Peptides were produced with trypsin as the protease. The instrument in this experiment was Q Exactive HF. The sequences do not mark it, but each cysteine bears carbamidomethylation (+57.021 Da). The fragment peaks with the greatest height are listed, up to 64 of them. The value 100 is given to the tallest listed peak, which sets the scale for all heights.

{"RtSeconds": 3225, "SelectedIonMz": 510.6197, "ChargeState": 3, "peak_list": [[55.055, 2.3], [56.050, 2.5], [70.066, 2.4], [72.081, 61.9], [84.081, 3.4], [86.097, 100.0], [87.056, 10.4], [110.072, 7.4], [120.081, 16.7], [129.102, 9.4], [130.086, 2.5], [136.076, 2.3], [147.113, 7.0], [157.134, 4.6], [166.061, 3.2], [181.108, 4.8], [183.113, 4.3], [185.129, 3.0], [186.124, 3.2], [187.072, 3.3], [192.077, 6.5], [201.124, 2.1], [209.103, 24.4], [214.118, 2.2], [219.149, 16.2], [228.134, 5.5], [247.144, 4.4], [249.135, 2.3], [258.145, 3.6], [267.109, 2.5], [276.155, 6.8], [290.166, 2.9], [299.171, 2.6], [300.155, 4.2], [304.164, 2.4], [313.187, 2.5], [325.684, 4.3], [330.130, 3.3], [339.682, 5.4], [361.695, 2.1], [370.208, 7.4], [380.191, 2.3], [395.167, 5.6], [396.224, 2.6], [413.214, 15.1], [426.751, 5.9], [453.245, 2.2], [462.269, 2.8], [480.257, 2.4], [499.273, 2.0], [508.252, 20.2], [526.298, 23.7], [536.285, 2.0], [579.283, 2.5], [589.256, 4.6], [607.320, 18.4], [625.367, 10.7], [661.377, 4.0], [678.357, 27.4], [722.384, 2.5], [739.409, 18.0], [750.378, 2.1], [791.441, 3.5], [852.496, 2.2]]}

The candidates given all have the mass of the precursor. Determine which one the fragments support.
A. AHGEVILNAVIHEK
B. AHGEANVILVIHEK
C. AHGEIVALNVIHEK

C, i.e. AHGEIVALNVIHEK. Match counts for b and y ions: 13 for A, 10 for B and 22 for C.

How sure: very high
Annotation: 72.081 = V immonium, 84.081 = K-NH3 immonium, 86.097 = L/I immonium, 87.056 = N immonium, 110.072 = H immonium, 129.102 = y1-H2O, 130.086 = y1-NH3, 147.113 = y1, 157.134 = int AL-CO, 181.108 = a2, 185.129 = int AL, 186.124 = int NV-CO, 187.072 = int GE, 209.103 = b2, 214.118 = int NV, 228.134 = int LN, 258.145 = y2-H2O, 267.109 = int HE, 276.155 = y2, 299.171 = int ALN, 300.155 = int GEI, 304.164 = b6 2+, 313.187 = y5 2+, 339.682 = b7 2+, 361.695 = y6-NH3 2+, 370.208 = y6 2+, 380.191 = int IHE, 395.167 = b4, 396.224 = b8 2+, 413.214 = y3, 426.751 = y7 2+, 453.245 = b9 2+, 462.269 = y8 2+, 480.257 = a5, 508.252 = b5, 526.298 = y4, 607.320 = b6, 625.367 = y5, 661.377 = y12 2+, 678.357 = b7, 722.384 = y6-NH3, 739.409 = y6, 791.441 = b8, 852.496 = y7